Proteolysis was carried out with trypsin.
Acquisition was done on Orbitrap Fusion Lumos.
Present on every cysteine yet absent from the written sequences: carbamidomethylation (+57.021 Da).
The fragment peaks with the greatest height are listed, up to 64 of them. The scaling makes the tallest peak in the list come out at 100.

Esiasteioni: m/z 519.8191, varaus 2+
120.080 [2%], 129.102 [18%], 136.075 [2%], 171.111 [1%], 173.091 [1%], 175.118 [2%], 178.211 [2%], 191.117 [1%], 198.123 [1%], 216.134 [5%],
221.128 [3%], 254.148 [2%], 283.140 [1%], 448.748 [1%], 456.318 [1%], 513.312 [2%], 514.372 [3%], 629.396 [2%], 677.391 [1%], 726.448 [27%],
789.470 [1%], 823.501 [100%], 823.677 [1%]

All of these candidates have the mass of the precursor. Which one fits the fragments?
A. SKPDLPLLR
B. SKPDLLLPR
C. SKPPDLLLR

(C)

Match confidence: 99%
Identified fragments: y7 (823.501), y6 (726.448), b2 (216.134), y4 (514.372), y5 (629.396), y1 (175.118), b2-H2O (198.123)